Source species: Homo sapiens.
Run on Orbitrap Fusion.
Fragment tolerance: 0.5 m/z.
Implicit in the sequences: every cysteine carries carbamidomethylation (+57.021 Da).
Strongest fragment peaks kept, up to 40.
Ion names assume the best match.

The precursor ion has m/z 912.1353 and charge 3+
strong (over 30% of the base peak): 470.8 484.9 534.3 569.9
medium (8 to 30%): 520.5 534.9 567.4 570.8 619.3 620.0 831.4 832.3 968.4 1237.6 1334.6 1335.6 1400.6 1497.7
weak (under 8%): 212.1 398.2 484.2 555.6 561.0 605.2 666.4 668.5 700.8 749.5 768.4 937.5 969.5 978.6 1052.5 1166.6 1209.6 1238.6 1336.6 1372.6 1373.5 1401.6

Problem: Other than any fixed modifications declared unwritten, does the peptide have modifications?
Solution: Yes, modified as follows: a heavy SILAC label on R2 and a heavy SILAC label on K25.

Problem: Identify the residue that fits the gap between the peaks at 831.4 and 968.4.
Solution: Measured gap 137.0 versus residue mass 137.1: a match to histidine (H).

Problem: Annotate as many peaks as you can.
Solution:
212.1 y2
567.4 y5
666.4 y6
937.5 y9
1052.5 y10
1166.6 y11
1334.6 y13
831.4 b7
968.4 b8
484.9 b8++
534.3 b9++
569.9 b10++
1400.6 b12
700.8 b12++
978.6 b18++
1209.6 a11
619.3 y12++ or b11++
1237.6 b11 or y12
1497.7 b13 or y14
832.3 b7 iso1
1335.6 y13 iso1
1401.6 b12 iso1

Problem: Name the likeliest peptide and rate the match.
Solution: IR[Label:13C(6)15N(4)]YESGDHVAVYPANDSALVNQLGK[Label:13C(6)15N(2)] - very strong

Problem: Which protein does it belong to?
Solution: NADPH--cytochrome P450 reductase (POR, P16435), residues 312 to 336.

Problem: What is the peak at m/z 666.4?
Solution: For m/z 666.4, the assignment is y6: the last 6 residues (VNQLGK), charge 1+.

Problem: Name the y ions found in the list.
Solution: y2, y5, y6, y9, y10, y11 and y13.